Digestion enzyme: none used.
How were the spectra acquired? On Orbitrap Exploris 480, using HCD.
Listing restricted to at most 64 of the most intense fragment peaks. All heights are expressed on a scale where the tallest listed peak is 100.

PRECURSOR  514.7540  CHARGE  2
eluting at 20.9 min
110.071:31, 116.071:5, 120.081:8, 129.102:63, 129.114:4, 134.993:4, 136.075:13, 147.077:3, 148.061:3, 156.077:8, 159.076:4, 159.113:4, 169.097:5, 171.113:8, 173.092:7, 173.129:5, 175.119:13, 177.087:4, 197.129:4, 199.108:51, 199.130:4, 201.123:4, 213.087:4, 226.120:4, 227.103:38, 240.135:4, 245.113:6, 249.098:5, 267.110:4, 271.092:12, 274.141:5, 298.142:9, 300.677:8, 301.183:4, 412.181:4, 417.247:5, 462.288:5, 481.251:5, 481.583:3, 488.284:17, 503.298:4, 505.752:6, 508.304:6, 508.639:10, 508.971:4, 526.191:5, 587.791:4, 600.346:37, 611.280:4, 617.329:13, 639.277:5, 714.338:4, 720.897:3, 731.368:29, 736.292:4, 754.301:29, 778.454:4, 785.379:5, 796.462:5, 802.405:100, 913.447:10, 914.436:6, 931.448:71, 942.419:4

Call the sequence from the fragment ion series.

Precursor m/z 514.7540, charge 2+, neutral mass 1027.493 Da.

The y ions, taken from the C-terminus, build up from water plus a proton (19.018):
y1 175.119: +156.101 = R
y3 417.247: +242.128 = maybe E + L/I, or K + N; order not shown
y4 488.284: +71.037 = A
y5 617.329: +129.045 = E
y6 731.368: +114.039 = N
y7 802.405: +71.037 = A
y8 931.448: +129.043 = E
Gap between the last y ion and the whole peptide (MH+): 97.05 = P

Here is the b series, read from the N-terminus and starting from a proton (1.007):
b2 227.103: +226.096 = maybe E + P; order not shown
b3 298.142: +71.039 = A
b4 412.181: +114.039 = N

Putting the steps together: PEANEA<242.128>R. This is not a full sequence.

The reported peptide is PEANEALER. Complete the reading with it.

242.128 Da is LE, whose residues add up to 242.127.
Total: 1027.493 Da calculated, 1027.493 Da from the precursor.

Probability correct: 99%
Interpreted peaks: 129.11: R immonium | 175.12: y1 | 199.11: a2 | 227.10: b2 | 298.14: b3 | 412.18: b4 | 417.25: y3 | 488.28: y4 | 505.75: p-H2O++ | 617.33: y5 | 714.34: y6-NH3 | 731.37: y6 | 785.38: y7-NH3 | 802.41: y7 | 931.45: y8